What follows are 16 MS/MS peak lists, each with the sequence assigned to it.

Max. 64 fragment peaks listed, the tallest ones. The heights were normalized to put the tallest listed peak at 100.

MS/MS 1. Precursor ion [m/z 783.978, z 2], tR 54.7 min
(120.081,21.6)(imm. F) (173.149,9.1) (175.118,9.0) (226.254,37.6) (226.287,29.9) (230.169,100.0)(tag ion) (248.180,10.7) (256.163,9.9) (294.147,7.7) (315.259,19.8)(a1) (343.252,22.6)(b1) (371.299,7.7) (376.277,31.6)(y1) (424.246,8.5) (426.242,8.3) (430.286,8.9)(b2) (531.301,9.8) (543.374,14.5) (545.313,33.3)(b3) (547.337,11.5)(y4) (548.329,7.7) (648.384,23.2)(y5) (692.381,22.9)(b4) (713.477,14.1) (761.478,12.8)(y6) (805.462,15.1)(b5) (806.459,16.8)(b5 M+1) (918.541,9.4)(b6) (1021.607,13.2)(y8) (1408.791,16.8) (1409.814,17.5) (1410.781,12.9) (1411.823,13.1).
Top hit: [TMT6plex]-LSDFLITGGGK[TMT6plex] via the M+1 peak 90%
Modifications: a TMT 6/10/11-plex tag on the N-terminus and a TMT 6/10/11-plex tag on K11
Molecular formula: C66[13C]8H122N14[15N]2O20

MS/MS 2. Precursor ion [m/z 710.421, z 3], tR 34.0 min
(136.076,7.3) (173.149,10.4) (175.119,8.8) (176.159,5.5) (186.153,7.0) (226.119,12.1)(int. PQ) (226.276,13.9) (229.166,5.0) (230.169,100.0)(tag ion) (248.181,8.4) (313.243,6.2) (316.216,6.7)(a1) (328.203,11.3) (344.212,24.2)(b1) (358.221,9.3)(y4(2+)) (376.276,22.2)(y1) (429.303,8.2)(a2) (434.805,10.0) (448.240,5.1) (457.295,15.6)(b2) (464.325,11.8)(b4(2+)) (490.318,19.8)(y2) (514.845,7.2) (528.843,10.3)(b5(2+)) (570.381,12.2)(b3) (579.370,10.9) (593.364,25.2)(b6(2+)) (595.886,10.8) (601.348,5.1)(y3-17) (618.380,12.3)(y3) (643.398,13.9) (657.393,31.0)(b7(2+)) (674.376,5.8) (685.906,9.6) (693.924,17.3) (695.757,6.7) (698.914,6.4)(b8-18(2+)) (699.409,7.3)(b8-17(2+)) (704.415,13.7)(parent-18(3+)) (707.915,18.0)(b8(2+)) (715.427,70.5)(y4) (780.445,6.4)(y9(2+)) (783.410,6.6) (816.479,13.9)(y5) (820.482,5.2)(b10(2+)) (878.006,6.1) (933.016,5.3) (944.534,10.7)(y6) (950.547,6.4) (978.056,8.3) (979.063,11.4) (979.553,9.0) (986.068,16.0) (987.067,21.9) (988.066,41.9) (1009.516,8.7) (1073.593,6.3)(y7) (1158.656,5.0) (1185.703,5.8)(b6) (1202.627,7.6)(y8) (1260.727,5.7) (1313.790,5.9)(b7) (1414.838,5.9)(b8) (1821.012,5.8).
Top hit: [TMT6plex]-NLLK[TMT6plex]EEQTPQNK[TMT6plex] 99%
Modifications: a TMT 6/10/11-plex tag on the N-terminus, a TMT 6/10/11-plex tag on K4 and a TMT 6/10/11-plex tag on K12
Molecular formula: C85[13C]12H164N21[15N]3O28
Cleavage: one end was not made by the enzyme

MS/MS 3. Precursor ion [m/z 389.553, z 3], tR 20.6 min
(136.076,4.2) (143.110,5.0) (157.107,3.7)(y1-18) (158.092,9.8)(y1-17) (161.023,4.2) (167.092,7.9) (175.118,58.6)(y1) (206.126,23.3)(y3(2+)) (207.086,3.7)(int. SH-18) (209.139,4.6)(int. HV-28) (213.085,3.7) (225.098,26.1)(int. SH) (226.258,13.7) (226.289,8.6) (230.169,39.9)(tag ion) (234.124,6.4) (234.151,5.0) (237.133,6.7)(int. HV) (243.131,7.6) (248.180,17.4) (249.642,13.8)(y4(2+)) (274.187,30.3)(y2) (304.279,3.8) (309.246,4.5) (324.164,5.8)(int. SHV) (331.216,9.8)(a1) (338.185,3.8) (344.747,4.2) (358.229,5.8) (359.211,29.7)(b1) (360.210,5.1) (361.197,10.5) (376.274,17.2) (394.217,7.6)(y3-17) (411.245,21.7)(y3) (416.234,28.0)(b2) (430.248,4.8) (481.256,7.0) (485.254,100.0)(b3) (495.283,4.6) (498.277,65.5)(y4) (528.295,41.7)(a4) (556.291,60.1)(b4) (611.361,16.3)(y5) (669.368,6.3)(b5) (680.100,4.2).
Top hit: [TMT6plex]-EGS[Dehydrated]ALSHVR 90%
Modifications: a TMT 6/10/11-plex tag on the N-terminus and dehydration on S3
Molecular formula: C47[13C]4H84N15[15N]O15

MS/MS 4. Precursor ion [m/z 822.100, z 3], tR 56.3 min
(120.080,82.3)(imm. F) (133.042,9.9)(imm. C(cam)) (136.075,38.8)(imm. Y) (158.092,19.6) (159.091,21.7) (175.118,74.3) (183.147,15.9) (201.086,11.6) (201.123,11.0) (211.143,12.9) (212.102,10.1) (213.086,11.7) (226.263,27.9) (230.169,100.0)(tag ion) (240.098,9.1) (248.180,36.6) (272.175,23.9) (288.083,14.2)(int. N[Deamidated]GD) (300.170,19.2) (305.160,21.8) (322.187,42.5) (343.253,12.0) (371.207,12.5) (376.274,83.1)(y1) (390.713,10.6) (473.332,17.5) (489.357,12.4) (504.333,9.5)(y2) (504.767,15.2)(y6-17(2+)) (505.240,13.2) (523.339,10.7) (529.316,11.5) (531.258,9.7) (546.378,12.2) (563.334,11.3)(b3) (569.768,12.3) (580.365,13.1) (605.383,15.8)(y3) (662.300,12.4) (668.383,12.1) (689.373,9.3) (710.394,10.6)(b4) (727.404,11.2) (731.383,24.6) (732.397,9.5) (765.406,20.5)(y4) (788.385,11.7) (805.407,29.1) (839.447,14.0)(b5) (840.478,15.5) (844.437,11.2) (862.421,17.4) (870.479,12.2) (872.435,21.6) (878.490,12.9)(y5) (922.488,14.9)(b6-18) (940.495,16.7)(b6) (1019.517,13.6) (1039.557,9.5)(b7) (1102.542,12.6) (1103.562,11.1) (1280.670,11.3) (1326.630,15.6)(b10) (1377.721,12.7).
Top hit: [TMT6plex]-YIGFETVN[Deamidated]GDIFIC[Carbamidomethyl]TQK[TMT6plex] 90%
Modifications: a TMT 6/10/11-plex tag on the N-terminus, deamidation on N8, carbamidomethylation on C14 and a TMT 6/10/11-plex tag on K17
Molecular formula: C107[13C]8H176N22[15N]2O33S

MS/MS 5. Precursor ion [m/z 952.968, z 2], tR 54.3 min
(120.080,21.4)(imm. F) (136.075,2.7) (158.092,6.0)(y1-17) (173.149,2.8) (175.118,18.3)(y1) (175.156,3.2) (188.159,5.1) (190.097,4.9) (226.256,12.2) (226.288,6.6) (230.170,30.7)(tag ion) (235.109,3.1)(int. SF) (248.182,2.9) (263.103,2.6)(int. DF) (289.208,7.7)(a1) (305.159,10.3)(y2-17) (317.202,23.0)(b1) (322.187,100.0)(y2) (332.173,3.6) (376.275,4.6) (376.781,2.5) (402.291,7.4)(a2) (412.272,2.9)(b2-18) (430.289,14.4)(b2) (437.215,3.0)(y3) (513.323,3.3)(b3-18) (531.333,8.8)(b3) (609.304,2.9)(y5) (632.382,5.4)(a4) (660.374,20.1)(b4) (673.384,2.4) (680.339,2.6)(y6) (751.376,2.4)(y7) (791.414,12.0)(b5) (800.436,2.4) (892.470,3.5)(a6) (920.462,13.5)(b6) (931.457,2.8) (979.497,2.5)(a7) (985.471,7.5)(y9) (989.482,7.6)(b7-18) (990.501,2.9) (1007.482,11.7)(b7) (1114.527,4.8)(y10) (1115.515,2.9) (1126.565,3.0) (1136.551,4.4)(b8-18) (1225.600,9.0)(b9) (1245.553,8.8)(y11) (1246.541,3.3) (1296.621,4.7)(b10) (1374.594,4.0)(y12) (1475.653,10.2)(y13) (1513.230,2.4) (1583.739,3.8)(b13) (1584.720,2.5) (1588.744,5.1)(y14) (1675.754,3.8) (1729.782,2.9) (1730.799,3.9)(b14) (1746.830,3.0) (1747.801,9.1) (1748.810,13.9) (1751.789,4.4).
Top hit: [TMT6plex]-SITEMESFAATADFR 99%
Modifications: a TMT 6/10/11-plex tag on the N-terminus
Molecular formula: C80[13C]4H130N19[15N]O28S
Cleavage: one end was not made by the enzyme

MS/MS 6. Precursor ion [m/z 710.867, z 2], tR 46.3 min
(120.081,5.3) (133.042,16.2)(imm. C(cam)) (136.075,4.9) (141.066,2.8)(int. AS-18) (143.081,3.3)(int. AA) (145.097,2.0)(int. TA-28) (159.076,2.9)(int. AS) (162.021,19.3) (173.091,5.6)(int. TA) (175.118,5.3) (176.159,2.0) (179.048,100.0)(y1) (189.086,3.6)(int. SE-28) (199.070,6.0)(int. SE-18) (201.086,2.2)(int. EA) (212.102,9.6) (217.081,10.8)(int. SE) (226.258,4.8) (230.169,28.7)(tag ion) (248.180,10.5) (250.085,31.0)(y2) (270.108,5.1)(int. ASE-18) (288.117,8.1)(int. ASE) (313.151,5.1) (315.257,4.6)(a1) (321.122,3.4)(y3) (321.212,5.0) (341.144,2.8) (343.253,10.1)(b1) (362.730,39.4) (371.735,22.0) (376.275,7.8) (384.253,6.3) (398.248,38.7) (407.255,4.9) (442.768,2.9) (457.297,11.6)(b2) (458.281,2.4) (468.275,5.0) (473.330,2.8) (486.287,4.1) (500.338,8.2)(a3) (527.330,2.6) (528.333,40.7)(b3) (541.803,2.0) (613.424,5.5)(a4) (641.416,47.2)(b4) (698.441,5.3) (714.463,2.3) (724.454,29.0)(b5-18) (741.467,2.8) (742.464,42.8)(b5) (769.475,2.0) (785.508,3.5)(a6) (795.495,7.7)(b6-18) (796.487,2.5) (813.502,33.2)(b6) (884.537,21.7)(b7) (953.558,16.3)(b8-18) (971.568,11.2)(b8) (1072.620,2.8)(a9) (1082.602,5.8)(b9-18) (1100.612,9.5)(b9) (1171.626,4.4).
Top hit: [TMT6plex]-INALTAASEAAC[Carbamidomethyl] 99%
Modifications: a TMT 6/10/11-plex tag on the N-terminus and carbamidomethylation on C12
Molecular formula: C56[13C]4H102N15[15N]O21S
Cleavage: one end was not made by the enzyme

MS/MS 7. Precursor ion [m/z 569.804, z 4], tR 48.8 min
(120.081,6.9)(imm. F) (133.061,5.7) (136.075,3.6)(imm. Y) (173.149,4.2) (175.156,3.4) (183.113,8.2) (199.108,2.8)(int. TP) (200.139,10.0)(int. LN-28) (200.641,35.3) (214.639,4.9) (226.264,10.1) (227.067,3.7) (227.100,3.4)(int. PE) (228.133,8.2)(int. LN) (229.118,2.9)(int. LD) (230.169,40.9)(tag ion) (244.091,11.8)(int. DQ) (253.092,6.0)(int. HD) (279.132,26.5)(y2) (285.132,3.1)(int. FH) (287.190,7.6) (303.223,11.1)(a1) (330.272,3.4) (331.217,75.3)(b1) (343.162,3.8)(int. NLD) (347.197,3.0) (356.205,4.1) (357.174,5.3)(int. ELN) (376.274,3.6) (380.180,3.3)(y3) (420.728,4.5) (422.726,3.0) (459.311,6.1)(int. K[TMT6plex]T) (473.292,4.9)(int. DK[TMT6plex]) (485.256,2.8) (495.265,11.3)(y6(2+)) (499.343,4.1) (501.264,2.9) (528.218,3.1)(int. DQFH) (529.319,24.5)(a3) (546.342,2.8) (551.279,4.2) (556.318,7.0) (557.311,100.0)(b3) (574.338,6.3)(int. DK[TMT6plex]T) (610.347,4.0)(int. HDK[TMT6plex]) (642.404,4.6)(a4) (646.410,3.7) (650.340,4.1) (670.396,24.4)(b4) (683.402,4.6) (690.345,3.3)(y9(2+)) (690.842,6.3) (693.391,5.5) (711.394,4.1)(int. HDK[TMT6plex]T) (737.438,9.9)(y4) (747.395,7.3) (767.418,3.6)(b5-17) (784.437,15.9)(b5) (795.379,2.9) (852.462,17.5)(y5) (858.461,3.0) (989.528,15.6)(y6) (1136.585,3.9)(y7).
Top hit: [TMT6plex]-TPELNLDQFHDK[TMT6plex]TPY 99%
Modifications: a TMT 6/10/11-plex tag on the N-terminus and a TMT 6/10/11-plex tag on K12
Molecular formula: C98[13C]8H160N22[15N]2O31
Cleavage: one end was not made by the enzyme

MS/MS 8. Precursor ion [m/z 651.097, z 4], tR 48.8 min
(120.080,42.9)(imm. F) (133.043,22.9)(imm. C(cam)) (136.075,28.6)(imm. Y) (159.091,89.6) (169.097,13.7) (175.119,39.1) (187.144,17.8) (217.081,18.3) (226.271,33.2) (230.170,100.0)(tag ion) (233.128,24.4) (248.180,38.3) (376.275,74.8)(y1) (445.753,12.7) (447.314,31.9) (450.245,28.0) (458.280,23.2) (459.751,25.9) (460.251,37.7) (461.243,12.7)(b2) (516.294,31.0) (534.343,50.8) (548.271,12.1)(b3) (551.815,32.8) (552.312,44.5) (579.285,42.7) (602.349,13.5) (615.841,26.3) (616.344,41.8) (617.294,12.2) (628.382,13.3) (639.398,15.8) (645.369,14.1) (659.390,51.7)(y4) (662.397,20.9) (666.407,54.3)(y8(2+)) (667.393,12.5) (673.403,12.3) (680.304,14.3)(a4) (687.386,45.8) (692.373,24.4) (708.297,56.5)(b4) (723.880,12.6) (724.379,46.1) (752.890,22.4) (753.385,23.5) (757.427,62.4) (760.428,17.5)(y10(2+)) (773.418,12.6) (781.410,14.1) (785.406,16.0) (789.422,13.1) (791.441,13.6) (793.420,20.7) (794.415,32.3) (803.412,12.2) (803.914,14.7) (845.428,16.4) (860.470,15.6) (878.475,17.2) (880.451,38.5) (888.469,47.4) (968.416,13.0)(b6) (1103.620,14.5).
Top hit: [TMT6plex]-C[Carbamidomethyl]ASC[Carbamidomethyl]PYLGMPAFK[TMT6plex]PGEK[TMT6plex] via the M+1 peak 99%
Modifications: a TMT 6/10/11-plex tag on the N-terminus, carbamidomethylation on C1, carbamidomethylation on C4, a TMT 6/10/11-plex tag on K13 and a TMT 6/10/11-plex tag on K17
Molecular formula: C108[13C]12H189N24[15N]3O30S3

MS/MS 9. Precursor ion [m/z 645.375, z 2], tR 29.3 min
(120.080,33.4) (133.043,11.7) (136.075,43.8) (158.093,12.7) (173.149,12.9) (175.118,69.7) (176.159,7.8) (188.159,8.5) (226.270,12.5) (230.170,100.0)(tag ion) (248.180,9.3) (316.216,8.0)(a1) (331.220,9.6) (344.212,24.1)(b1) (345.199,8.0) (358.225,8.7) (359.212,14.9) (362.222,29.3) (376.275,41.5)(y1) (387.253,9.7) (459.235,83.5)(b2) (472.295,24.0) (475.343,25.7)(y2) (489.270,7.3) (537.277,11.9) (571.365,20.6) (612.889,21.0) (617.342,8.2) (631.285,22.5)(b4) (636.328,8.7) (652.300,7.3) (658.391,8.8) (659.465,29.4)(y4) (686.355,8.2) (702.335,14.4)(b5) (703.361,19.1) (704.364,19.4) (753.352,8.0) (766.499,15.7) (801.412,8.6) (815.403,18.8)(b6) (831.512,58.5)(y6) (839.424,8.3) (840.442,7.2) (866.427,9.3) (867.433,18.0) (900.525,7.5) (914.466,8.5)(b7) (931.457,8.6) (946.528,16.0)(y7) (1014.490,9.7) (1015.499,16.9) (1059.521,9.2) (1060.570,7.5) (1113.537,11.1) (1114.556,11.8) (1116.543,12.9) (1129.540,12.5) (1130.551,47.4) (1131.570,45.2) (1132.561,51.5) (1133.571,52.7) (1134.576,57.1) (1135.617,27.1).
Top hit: [TMT6plex]-NN[Deamidated]GDAIVK[TMT6plex] 99%
Modifications: a TMT 6/10/11-plex tag on the N-terminus, deamidation on N2 and a TMT 6/10/11-plex tag on K8
Molecular formula: C50[13C]8H98N12[15N]2O18

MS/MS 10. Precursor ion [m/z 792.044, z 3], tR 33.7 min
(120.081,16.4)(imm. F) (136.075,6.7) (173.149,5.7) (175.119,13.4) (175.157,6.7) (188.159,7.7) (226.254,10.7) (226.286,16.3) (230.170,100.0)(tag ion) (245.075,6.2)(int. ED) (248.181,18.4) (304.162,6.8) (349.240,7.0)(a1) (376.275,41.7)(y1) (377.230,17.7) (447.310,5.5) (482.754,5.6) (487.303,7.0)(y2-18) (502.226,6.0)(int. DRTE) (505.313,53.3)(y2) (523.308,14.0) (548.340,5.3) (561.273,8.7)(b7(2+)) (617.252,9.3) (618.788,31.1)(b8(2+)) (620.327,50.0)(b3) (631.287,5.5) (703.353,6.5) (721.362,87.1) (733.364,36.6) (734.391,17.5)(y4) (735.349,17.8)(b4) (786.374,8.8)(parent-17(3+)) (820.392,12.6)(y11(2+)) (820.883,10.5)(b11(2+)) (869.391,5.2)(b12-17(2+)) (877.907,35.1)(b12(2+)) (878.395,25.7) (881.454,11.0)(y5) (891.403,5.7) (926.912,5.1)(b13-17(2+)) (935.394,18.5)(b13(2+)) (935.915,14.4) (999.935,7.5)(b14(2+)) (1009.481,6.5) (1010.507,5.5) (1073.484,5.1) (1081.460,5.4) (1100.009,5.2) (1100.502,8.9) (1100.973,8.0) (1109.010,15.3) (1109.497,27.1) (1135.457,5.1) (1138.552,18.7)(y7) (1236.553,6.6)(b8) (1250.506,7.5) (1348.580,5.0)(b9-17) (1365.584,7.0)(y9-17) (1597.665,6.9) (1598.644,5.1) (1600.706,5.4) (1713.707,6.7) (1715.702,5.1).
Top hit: [TMT6plex]-FQN[Deamidated]DRTEDEQFNDEK[TMT6plex] 98%
Modifications: a TMT 6/10/11-plex tag on the N-terminus, deamidation on N3 and a TMT 6/10/11-plex tag on K15
Molecular formula: C95[13C]8H154N24[15N]2O38

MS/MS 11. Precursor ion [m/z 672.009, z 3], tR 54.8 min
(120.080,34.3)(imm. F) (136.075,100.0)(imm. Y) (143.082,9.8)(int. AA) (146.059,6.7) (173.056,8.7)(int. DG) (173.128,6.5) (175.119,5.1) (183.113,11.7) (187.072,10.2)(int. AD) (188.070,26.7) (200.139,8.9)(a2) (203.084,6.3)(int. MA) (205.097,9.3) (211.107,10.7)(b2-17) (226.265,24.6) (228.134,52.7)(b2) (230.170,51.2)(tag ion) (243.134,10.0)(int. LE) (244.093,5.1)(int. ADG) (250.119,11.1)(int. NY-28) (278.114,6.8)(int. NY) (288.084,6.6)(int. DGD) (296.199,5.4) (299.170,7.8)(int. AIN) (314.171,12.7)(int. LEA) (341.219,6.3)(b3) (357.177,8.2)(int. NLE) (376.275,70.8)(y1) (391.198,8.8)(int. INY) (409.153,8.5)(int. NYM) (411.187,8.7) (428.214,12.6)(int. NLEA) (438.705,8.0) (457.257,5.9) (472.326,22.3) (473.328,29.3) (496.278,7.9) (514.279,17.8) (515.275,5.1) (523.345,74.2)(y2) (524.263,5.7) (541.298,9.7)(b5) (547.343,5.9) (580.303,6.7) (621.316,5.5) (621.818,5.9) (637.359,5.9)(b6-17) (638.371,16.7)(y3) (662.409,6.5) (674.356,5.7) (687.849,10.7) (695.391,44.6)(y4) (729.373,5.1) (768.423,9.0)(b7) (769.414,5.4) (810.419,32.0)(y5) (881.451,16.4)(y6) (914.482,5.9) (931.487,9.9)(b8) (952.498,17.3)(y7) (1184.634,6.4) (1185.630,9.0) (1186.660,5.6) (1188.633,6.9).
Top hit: LNLEAINYMAADGDFK[TMT6plex] 99%
Modifications: a TMT 6/10/11-plex tag on K16
Molecular formula: C87[13C]4H141N20[15N]O28S

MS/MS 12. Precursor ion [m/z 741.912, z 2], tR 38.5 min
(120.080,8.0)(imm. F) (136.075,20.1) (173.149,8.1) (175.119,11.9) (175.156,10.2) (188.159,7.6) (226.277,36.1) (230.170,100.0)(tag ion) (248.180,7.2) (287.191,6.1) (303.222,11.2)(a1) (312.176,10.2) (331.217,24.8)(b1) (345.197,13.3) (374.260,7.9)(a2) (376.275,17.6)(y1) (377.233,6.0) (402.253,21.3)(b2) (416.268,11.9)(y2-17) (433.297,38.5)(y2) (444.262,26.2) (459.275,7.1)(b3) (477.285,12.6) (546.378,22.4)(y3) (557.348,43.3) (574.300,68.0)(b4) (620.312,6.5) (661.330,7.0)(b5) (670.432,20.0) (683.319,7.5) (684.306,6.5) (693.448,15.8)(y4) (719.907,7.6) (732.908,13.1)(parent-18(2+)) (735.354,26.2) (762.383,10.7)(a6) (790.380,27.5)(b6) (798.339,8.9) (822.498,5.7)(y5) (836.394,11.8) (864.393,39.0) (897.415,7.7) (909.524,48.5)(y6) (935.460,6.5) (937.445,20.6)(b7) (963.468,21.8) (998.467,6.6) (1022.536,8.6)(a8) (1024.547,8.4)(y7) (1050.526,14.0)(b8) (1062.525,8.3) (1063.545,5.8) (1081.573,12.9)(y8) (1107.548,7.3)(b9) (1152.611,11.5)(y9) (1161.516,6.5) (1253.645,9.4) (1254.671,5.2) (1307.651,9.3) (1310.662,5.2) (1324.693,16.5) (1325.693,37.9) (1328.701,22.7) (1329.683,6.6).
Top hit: [TMT6plex]-TAGN[Deamidated]SEFLGK[TMT6plex] 99%
Modifications: a TMT 6/10/11-plex tag on the N-terminus, deamidation on N4 and a TMT 6/10/11-plex tag on K10
Molecular formula: C60[13C]8H109N13[15N]2O21

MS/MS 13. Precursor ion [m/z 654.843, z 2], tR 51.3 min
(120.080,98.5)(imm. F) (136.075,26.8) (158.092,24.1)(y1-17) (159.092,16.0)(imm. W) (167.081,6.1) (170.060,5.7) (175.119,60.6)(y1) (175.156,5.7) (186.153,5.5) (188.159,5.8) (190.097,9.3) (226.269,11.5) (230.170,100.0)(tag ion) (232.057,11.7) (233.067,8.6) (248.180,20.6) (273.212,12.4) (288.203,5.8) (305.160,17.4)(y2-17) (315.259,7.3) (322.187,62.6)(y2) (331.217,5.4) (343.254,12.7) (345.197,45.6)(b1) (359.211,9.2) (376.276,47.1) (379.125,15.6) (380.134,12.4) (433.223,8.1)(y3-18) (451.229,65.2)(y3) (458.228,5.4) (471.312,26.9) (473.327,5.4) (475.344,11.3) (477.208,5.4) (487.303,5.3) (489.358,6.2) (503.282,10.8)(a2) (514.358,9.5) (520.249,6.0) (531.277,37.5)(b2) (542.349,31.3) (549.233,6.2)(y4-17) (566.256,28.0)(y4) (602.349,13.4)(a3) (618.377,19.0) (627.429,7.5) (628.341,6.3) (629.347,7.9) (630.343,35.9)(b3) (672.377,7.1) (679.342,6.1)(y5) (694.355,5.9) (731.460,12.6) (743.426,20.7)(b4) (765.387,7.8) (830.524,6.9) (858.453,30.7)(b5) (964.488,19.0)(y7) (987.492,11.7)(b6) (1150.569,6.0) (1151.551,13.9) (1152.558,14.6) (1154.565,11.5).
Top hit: [TMT6plex]-DWVLN[Deamidated]EFR 99%
Modifications: a TMT 6/10/11-plex tag on the N-terminus and deamidation on N5
Molecular formula: C58[13C]4H90N13[15N]O17

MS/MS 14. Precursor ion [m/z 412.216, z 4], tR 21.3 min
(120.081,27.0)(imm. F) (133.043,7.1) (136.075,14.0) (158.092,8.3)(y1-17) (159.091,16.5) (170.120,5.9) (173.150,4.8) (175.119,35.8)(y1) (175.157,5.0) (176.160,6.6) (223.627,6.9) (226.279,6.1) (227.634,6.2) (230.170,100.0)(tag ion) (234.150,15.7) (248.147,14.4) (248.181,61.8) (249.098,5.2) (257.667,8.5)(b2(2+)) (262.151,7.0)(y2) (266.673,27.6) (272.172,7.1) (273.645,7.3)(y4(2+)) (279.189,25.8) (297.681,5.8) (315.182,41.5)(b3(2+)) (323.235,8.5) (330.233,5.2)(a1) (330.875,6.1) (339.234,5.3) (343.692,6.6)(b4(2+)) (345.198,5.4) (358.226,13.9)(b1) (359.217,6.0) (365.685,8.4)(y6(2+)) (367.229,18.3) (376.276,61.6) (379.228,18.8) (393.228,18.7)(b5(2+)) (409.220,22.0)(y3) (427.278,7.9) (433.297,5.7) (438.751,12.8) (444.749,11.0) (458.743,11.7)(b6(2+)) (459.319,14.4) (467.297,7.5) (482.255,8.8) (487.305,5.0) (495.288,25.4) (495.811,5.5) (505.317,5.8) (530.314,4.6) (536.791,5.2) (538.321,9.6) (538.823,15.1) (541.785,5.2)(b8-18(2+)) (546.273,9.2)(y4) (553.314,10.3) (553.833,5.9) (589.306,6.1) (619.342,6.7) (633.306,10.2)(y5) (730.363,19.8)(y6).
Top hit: [TMT6plex]-QRN[Deamidated]GVMPSHFSR 98%
Modifications: a TMT 6/10/11-plex tag on the N-terminus and deamidation on N3
Molecular formula: C67[13C]4H113N22[15N]O20S

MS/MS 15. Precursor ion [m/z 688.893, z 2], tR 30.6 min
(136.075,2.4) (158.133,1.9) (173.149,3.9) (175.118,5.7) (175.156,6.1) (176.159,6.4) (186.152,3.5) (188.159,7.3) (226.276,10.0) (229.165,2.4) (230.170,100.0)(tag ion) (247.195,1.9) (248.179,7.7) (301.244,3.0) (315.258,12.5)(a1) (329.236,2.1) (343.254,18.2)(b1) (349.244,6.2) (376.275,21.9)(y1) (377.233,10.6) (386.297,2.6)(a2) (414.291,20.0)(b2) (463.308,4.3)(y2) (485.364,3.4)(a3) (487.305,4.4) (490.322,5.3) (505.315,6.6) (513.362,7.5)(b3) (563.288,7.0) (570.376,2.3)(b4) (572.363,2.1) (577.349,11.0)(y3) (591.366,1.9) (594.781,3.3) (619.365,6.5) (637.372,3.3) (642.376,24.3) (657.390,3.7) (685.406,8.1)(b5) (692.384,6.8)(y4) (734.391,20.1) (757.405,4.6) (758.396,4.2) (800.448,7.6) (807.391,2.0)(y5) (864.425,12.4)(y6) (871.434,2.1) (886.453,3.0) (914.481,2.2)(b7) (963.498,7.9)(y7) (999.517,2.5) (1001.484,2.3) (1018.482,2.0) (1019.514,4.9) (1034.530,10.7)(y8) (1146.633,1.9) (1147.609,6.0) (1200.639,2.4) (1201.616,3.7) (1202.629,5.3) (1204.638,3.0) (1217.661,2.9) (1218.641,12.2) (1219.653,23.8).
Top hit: [TMT6plex]-LAVGDN[Deamidated]NSK[TMT6plex] 99%
Modifications: a TMT 6/10/11-plex tag on the N-terminus, deamidation on N6 and a TMT 6/10/11-plex tag on K9
Molecular formula: C53[13C]8H103N13[15N]2O20

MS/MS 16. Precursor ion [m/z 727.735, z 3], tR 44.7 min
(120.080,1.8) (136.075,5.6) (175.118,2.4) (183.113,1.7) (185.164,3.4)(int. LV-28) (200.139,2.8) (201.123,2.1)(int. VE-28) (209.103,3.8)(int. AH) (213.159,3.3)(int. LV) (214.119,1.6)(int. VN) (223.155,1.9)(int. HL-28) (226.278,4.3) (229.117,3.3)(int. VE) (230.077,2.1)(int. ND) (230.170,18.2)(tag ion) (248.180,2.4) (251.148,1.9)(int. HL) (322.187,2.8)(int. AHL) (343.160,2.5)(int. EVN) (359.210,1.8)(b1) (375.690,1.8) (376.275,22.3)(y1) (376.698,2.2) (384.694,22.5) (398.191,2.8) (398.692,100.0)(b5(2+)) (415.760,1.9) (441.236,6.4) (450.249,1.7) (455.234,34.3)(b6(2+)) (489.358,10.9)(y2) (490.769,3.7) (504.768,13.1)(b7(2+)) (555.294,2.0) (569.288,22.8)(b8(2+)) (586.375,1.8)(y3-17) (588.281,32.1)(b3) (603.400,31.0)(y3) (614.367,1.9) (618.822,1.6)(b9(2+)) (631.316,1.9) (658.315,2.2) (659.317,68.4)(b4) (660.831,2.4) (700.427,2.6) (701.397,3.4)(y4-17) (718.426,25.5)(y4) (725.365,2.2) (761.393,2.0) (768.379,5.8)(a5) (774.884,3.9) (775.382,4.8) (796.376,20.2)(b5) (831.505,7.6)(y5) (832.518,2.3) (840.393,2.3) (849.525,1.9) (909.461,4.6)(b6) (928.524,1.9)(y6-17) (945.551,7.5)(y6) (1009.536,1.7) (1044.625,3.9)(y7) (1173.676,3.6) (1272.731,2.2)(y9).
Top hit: [TMT6plex]-ENDAHLVEVNLN[Deamidated]NIK[TMT6plex] 99%
Modifications: a TMT 6/10/11-plex tag on the N-terminus, deamidation on N12 and a TMT 6/10/11-plex tag on K15
Molecular formula: C89[13C]8H159N23[15N]2O31

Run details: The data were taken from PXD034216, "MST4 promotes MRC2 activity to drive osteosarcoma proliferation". The origin of the sample is Homo sapiens. The study examines how the kinase MST4 drives osteosarcoma cell proliferation. SaOS-2 osteosarcoma cells overexpressing MST4 were compared with empty-vector control cells (three dish replicates each) by TMT-labelled quantitative proteomics, with follow-up PRM validation and siRNA knockdown of candidate proteins. Peptides were produced with trypsin as the protease. The instrument was Orbitrap Fusion, and the fragmentation method was HCD.